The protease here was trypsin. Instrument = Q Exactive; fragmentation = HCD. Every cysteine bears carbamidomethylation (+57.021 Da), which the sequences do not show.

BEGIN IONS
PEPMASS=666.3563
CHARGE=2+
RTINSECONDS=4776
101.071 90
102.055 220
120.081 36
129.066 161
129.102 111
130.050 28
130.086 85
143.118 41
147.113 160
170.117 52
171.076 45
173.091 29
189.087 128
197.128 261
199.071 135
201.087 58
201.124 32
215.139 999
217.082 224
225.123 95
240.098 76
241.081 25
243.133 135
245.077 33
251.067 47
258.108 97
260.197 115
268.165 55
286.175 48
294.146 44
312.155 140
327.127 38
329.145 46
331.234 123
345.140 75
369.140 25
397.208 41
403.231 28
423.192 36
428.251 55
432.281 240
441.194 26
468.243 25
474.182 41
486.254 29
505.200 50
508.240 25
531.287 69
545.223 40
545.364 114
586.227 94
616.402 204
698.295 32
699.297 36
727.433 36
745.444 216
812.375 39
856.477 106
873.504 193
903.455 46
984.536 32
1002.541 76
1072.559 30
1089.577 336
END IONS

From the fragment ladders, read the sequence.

The neutral mass calculated from the precursor m/z 666.3563 and charge 2+ is 1330.698 Da.

Here is the y series, read from the C-terminus and starting from water plus a proton (19.018):
y1 147.113: +128.095 = K
y2 260.197: +113.084 = L/I
y3 331.234: +71.037 = A
y4 432.281: +101.047 = T
y5 545.364: +113.083 = L/I
y6 616.402: +71.038 = A
y7 745.444: +129.042 = E
y8 873.504: +128.060 = Q
y9 1002.541: +129.037 = E
y10 1089.577: +87.036 = S
Remaining mass between the last y ion and MH+: 242.13 = a gap (could be E + L/I, or K + N, in either order)

From these steps alone: [242.13]SEQEALTALK. L = Leu or Ile.

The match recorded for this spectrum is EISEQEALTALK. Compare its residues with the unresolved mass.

242.13 = EI (calculated 242.127)
Total: 1330.698 Da calculated, 1330.698 Da from the precursor.

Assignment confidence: 99%
Annotation: 147.113 y1, 260.197 y2, 331.234 y3, 432.281 y4, 545.364 y5, 616.402 y6, 745.444 y7, 873.504 y8, 1002.541 y9, 1089.577 y10, 243.133 b2, 129.102 y1-H2O, 130.086 y1-NH3, 727.433 y7-H2O, 856.477 y8-NH3, 428.251 y8-H2O^2, 984.536 y9-H2O, 1072.559 y10-NH3, 225.123 b2-H2O, 312.155 b3-H2O, 441.194 b4-H2O, 698.295 b6-H2O, 102.055 a1, 215.139 a2, 173.091 internal-TA, 189.087 internal-SE-CO, 199.071 internal-SE-H2O, 201.087 internal-EA, 201.124 internal-IS, 217.082 internal-SE, 240.098 internal-EQ-H2O, 258.108 internal-EQ, 268.165 internal-ALT-H2O, 286.175 internal-ALT, 327.127 internal-SEQ-H2O, 329.145 internal-QEA, 345.140 internal-SEQ, 474.182 internal-SEQE, 101.071 imm Q